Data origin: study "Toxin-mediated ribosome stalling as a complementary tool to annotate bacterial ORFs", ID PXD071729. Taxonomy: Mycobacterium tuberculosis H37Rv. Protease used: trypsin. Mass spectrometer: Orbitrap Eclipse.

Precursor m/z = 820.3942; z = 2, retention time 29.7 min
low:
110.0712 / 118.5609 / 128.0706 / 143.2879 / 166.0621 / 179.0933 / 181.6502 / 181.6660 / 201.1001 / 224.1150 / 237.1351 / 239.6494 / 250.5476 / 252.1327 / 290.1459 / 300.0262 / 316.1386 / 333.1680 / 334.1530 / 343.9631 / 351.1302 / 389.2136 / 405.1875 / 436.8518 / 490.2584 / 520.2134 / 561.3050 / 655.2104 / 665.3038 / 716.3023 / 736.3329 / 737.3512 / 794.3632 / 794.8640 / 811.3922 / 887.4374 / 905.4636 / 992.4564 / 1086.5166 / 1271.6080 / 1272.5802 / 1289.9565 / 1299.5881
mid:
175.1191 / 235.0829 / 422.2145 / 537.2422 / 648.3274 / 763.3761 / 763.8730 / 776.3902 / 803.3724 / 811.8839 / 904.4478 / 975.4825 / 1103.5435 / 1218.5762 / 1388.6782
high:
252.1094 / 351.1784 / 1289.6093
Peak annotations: 175.1191 y1, 290.1459 y2, 389.2136 y3, 490.2584 y4, 561.3050 y5, 648.3274 y6, 776.3902 y7, 904.4478 y8, 975.4825 y9, 1103.5435 y10, 1218.5762 y11, 1289.6093 y12, 1388.6782 y13, 763.3761 y14++, 252.1094 b2, 351.1784 b3, 422.2145 b4, 537.2422 b5, 665.3038 b6, 736.3329 b7, 992.4564 b9, 1086.5166 y10-NH3, 1271.6080 y12-H2O, 1272.5802 y12-NH3, 235.0829 b2-NH3, 333.1680 b3-H2O, 334.1530 b3-NH3, 405.1875 b4-NH3, 520.2134 b5-NH3, 224.1150 a2, 811.3922 parent-H2O++, 811.8839 parent-NH3++, 237.1351 int HV, 110.0712 imm H, 763.8730 y14++ isotope
Suggested sequence: NHVADQAQQSATVDR (confidence 0.99)
Elemental formula: C65H106N24O26; Share of listed intensity explained: 86%; Protein match: ATP synthase subunit b-delta (atpFH, P9WPV3); Species: Mycobacterium tuberculosis; Order not fixed by the main ion series: none